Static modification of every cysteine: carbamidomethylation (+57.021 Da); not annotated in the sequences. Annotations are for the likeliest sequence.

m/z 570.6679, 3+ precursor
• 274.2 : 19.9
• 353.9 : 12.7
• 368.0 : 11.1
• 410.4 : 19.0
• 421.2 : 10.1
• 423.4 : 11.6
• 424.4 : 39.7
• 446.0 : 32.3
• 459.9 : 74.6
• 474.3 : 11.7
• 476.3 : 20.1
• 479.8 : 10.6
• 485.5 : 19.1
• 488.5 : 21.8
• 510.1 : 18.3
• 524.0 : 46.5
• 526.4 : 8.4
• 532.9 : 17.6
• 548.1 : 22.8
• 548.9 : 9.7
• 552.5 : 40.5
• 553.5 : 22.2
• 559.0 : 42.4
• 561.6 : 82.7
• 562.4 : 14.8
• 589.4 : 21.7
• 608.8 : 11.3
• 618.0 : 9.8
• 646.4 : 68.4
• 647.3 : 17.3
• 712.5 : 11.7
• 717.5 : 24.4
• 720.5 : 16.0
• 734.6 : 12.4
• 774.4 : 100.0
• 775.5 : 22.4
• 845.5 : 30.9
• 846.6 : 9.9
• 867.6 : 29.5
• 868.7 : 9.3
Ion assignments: 423.4 y9 2+; 424.4 b8-H2O 2+; 459.9 b9-H2O 2+; 476.3 y4; 479.8 y10 2+; 488.5 b10-H2O 2+; 524.0 b11-H2O 2+; 526.4 a5; 532.9 b11 2+; 552.5 b12-H2O 2+; 561.6 b12 2+; 589.4 y5; 618.0 b13 2+; 646.4 y6; 647.3 y6 isotope; 717.5 y7; 774.4 y8; 775.5 y8 isotope; 845.5 y9; 846.6 y9 isotope
Best hit: EAKKPVVLAGAGINQSK (highly likely, 90%)
Molecular formula: C75H132N22O23 | Share of listed intensity explained: 66% | Bonds covered: 7 of 16 | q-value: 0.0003 | Precursor neutral mass: 1708.982 Da | Order not fixed by the main ion series: E1-V7, N14-K17

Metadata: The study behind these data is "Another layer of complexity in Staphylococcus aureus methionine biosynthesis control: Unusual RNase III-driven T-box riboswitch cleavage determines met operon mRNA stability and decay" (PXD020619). The biological material was derived from Staphylococcus aureus subsp. aureus str. Newman. The peptides result from digestion with trypsin. Peptide fragmentation: CID. MS2 resolution: low (0.5 m/z tolerance).